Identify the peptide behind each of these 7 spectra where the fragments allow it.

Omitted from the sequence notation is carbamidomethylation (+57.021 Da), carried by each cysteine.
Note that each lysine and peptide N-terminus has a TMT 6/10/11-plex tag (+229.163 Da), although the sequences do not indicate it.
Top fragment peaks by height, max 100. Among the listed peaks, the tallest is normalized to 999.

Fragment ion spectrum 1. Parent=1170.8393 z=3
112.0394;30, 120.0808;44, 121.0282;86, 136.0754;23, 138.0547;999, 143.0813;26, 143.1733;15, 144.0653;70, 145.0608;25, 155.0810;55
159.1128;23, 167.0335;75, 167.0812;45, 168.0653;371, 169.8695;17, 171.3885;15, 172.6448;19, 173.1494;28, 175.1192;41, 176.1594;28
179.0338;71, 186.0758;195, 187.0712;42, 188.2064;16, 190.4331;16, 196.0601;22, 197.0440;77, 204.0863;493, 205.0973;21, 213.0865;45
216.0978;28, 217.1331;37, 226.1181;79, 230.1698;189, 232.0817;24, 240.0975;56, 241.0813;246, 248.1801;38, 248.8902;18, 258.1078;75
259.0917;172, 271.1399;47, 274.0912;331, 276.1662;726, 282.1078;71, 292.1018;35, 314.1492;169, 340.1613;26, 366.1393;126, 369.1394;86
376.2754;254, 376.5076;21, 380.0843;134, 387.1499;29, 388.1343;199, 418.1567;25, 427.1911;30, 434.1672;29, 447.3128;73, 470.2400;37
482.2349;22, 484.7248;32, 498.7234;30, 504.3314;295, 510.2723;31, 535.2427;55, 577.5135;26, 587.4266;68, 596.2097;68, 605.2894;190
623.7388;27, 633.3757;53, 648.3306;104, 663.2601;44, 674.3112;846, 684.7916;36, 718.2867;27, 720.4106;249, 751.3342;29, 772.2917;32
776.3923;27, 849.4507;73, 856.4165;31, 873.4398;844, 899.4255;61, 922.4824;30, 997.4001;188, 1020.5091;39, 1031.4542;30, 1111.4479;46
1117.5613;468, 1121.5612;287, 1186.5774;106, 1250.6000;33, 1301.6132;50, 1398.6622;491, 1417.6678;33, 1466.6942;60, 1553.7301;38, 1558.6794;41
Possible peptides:
* TCNS[+79.9663]PQNSTDSVSDIVPDS[+79.9663]PFPGALGSDTR [99%]
Matched peaks: 120.0808 imm. F; 175.1192 y1; 226.1181 int PGA; 230.1698 intact tag; 276.1662 y2; 340.1613 int PQN; 380.0843 int PDS[+79.9663]; 418.1567 int NSTD; 427.1911 int PQNS; 470.2400 int PFPGA; 535.2427 y5; 605.2894 b3; 648.3306 y6; 674.3112 b4-H3PO4; 772.2917 b4; 776.3923 y8; 856.4165 y9-NH3; 873.4398 y9; 899.4255 b6-H3PO4; 997.4001 b6; 1020.5091 y10; 1111.4479 b7; 1117.5613 y11; 1186.5774 y12-H3PO4; 1301.6132 y13-H3PO4; 1398.6622 y14-H3PO4

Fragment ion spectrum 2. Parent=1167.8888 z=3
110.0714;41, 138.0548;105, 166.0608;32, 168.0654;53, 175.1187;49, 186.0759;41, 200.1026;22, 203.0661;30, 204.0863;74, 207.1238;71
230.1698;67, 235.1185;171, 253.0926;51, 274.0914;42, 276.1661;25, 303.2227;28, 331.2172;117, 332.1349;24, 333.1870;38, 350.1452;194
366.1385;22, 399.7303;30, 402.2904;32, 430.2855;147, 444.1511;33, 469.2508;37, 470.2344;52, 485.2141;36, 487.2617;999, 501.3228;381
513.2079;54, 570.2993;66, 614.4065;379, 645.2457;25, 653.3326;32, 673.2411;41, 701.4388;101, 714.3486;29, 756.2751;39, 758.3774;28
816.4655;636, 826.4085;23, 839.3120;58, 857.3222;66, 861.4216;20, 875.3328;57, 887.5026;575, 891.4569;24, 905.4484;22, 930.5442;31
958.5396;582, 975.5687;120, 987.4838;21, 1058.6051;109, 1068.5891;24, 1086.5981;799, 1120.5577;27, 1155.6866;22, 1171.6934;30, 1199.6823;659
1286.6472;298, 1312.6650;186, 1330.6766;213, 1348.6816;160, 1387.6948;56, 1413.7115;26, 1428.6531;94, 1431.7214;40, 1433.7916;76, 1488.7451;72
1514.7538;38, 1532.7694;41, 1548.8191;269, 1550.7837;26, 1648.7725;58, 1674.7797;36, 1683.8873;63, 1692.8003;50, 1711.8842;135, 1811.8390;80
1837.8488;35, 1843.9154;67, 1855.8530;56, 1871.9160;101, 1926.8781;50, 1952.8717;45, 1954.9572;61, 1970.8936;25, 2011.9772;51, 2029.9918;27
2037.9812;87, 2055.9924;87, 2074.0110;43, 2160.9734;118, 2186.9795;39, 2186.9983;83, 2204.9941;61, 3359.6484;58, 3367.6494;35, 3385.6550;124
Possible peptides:
* TVAISDAAQLPHDYCTTPGGTLFSTT[+79.9663]PGGTR [90%]
Matched peaks: 110.0714 imm. H; 175.1187 y1; 200.1026 int AQ; 203.0661 int SD; 207.1238 int PH-CO; 230.1698 intact tag; 235.1185 int PH; 253.0926 int HD; 276.1661 y2; 303.2227 a1; 331.2172 b1; 333.1870 y3; 350.1452 int PHD; 402.2904 a2; 430.2855 b2; 469.2508 y5-H2O; 470.2344 y5-NH3; 487.2617 y5; 501.3228 b3; 513.2079 int PHDY; 570.2993 y6-H3PO4; 614.4065 b4; 673.2411 int PHDYC; 701.4388 b5; 758.3774 y8-H3PO4; 816.4655 b6; 887.5026 b7; 905.4484 y9-H3PO4; 930.5442 a8; 958.5396 b8; 1058.6051 a9; 1068.5891 b9-H2O; 1086.5981 b9; 1171.6934 a10; 1199.6823 b10; 1330.6766 y14-H3PO4; 1428.6531 y14; 1431.7214 y15-H3PO4; 1433.7916 b12; 1532.7694 y16-H3PO4; 1548.8191 b13; 1683.8873 a14; 1692.8003 y17-H3PO4; 1711.8842 b14; 1843.9154 a15; 1855.8530 y18-H3PO4; 1871.9160 b15; 1954.9572 b16-H2O; 1970.8936 y19-H3PO4; 2055.9924 b17-H2O; 2074.0110 b17; 2204.9941 y21-H3PO4

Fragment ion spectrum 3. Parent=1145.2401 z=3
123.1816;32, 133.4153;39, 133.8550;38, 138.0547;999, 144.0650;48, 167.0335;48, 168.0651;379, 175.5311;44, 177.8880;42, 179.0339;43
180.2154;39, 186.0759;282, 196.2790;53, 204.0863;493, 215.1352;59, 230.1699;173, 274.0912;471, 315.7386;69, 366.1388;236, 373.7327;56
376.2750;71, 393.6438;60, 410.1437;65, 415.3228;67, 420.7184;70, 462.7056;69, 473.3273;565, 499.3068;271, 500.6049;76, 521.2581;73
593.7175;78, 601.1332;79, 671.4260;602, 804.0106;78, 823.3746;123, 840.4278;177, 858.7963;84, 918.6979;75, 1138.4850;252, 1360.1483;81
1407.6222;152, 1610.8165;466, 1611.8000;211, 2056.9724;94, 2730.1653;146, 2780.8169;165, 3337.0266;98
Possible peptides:
* SLS[+79.9663]PEDAESLSVLSVPSPDTANQEPTPK [85%]
* S[+79.9663]LSPEDAESLSVLSVPSPDTANQEPTPK [5%]
The doubt is over which residue is modified.
Matched peaks, assuming the first: 230.1699 intact tag; 376.2750 y1; 473.3273 y2; 499.3068 b3-H3PO4; 671.4260 y4; 823.3746 b5; 840.4278 b6-H3PO4; 1138.4850 b8; 1407.6222 b11-H2O; 1610.8165 y13

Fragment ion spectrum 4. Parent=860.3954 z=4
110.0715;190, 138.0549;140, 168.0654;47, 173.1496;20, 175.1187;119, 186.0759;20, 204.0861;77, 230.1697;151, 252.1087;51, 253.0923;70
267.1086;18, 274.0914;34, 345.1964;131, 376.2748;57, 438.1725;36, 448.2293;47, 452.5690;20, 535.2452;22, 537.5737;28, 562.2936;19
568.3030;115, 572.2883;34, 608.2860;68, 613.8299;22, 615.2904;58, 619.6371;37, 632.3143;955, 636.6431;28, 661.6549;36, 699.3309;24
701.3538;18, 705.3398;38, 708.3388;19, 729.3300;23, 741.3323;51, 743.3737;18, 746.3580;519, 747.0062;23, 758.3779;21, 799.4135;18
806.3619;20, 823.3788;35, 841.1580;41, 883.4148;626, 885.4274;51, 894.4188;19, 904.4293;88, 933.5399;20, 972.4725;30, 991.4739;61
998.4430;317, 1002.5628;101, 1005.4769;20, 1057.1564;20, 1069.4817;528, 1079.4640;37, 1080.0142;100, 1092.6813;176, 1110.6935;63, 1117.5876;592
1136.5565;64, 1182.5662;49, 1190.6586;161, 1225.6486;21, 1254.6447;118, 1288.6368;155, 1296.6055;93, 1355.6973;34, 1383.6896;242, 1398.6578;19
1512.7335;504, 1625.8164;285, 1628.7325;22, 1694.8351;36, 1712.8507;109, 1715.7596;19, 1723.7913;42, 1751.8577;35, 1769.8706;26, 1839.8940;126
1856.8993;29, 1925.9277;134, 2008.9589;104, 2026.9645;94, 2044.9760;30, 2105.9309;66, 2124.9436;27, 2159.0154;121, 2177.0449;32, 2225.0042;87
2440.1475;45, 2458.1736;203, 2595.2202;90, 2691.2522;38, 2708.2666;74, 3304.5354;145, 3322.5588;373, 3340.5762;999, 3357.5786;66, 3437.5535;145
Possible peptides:
* DGSSKS[+79.9663]DHEELSGSSTNLADHNPSSWR [80%]
* DGS[+79.9663]SKSDHEELSGSSTNLADHNPSSWR [10%]
* DGSS[+79.9663]KSDHEELSGSSTNLADHNPSSWR [5%]
The doubt is over which residue is modified.
Matched peaks, assuming the first: 110.0715 imm. H; 175.1187 y1; 230.1697 intact tag; 252.1087 int HN; 253.0923 int DH; 267.1086 int HE; 345.1964 b1; 438.1725 int ADHN; 448.2293 y3; 535.2452 y9²⁺; 537.5737 b10³⁺; 608.2860 b7²⁺; 615.2904 y5-NH3; 632.3143 y5; 699.3309 y12²⁺; 729.3300 y6-NH3; 741.3323 b9²⁺; 746.3580 y6; 806.3619 y15-NH3²⁺; 883.4148 y7; 933.5399 b5; 972.4725 b15-H3PO4²⁺; 998.4430 y8; 1002.5628 b6-H3PO4; 1069.4817 y9; 1080.0142 b17-H3PO4²⁺; 1117.5876 b7-H3PO4; 1136.5565 b18-H3PO4²⁺; 1182.5662 y10; 1254.6447 b8-H3PO4; 1296.6055 y11; 1383.6896 b9-H3PO4; 1512.7335 b10-H3PO4; 1625.8164 b11-H3PO4; 1628.7325 y15; 1712.8507 b12-H3PO4; 1715.7596 y16; 1723.7913 b11; 1769.8706 b13-H3PO4; 1856.8993 b14-H3PO4; 2044.9760 b16-H3PO4; 2124.9436 b16-H2O; 2159.0154 b17-H3PO4; 2458.1736 b20-H3PO4; 2595.2202 b21-H3PO4

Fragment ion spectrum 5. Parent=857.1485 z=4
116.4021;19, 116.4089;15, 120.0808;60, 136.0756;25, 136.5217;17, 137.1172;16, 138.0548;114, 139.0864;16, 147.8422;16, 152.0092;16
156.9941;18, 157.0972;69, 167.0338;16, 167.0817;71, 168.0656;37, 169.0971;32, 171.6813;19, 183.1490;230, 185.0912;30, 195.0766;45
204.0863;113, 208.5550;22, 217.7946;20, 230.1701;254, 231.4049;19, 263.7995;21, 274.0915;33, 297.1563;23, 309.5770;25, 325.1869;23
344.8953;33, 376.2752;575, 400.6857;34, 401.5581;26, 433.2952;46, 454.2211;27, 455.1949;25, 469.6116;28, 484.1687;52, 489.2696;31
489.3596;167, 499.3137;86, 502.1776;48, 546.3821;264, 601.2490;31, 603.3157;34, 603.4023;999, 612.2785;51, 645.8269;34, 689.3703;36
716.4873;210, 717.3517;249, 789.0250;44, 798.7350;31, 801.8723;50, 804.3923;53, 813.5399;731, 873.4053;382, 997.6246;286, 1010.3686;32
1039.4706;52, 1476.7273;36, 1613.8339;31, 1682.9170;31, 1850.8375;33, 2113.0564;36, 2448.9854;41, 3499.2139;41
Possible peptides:
* MQNNSS[+79.9663]PSIS[+79.9663]PNTSFTSDGSPSPLGGIK [30%]
* MQNNSS[+79.9663]PSISPNTSFTSDGS[+79.9663]PSPLGGIK [20%]
* MQNNSS[+79.9663]PSISPNTS[+79.9663]FTSDGSPSPLGGIK [5%]
* MQNNSS[+79.9663]PSISPNTSFTS[+79.9663]DGSPSPLGGIK [5%]
The doubt is over which residue is modified.
Matched peaks, assuming the first: 120.0808 imm. F; 157.0972 int PS-CO; 167.0817 int PS-H2O; 185.0912 int PS; 230.1701 intact tag; 325.1869 int PLGG; 376.2752 y1; 489.2696 b2; 489.3596 y2; 499.3137 y8²⁺; 546.3821 y3; 603.3157 b3; 603.4023 y4; 716.4873 y5; 717.3517 b4; 804.3923 b5; 813.5399 y6; 873.4053 b6-H3PO4; 997.6246 y8

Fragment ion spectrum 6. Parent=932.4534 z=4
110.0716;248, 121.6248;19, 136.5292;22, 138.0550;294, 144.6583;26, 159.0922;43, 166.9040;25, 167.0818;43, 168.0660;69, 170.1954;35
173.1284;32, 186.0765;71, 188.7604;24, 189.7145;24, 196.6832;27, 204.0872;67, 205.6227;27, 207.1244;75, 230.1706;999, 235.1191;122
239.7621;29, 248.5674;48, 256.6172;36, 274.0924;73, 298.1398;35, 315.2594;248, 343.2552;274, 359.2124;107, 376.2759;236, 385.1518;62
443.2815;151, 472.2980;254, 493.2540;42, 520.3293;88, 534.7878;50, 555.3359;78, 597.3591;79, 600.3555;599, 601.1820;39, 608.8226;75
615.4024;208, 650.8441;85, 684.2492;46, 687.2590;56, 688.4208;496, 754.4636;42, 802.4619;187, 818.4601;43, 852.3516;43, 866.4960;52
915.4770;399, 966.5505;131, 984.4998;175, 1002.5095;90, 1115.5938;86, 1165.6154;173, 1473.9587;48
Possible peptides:
* EIQWESLTTSAAEGAHPS[+79.9663]PLM[+15.9949]PHENPASGK [55%]
* EIQWESLTTS[+79.9663]AAEGAHPSPLM[+15.9949]PHENPASGK [20%]
* EIQWESLTT[+79.9663]SAAEGAHPSPLM[+15.9949]PHENPASGK [10%]
The doubt is over which residue is modified.
Matched peaks, assuming the first: 110.0716 imm. H; 159.0922 imm. W; 207.1244 int HP-CO; 230.1706 intact tag; 235.1191 int HP; 359.2124 b1; 376.2759 y1; 472.2980 b2; 520.3293 y3; 534.7878 y8²⁺; 600.3555 b3; 688.4208 y5; 802.4619 y6; 915.4770 b5; 984.4998 b6-H2O; 1002.5095 b6; 1115.5938 b7; 1165.6154 y9

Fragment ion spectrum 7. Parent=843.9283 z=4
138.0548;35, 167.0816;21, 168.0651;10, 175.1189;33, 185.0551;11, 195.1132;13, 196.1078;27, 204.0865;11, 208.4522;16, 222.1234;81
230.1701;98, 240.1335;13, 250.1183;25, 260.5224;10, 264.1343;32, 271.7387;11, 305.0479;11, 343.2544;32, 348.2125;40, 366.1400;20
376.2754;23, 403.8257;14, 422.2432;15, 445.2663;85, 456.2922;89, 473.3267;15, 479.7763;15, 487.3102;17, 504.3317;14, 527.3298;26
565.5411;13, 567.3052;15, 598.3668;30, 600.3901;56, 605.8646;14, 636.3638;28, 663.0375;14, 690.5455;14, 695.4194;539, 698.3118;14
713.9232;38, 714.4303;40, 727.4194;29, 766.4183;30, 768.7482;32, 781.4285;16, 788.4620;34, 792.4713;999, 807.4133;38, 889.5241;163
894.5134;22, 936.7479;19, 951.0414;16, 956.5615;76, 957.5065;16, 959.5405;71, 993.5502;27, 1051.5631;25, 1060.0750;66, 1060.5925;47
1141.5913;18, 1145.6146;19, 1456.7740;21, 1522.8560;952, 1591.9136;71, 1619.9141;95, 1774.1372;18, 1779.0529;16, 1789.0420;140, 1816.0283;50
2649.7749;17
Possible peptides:
* LSGINEIPRPFS[+79.9663]PPVTSNTS[+79.9663]PPPAAPLAR [90%]
Matched peaks: 175.1189 y1; 195.1132 int PP; 230.1701 intact tag; 240.1335 int PAA; 343.2544 b1; 348.2125 y7²⁺; 445.2663 y9²⁺; 456.2922 y4; 479.7763 y10-H3PO4²⁺; 487.3102 b3; 527.3298 y5; 598.3668 y6; 600.3901 b4; 695.4194 y7; 714.4303 b5; 727.4194 b11²⁺; 792.4713 y8; 889.5241 y9; 956.5615 b7; 957.5065 b15²⁺; 1522.8560 b12-H3PO4; 1619.9141 b13-H3PO4; 1816.0283 b15-H3PO4

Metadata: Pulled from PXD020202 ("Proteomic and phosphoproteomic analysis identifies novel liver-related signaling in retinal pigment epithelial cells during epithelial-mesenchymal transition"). The sample under study is from Homo sapiens. The study examines early signaling and protein abundance changes during epithelial-mesenchymal transition of human induced pluripotent stem cell-derived retinal pigment epithelium monolayers. EMT was induced by enzymatic dissociation or by co-treatment with TGF-beta and TNF-alpha, and the proteome and phosphoproteome were measured at 1 hour and 12 hours. Ten samples were multiplexed with TMT 10-plex. The proteins were cleaved with trypsin. Measured on Q Exactive. The software merged each recognised isotope cluster into one peak at charge 1.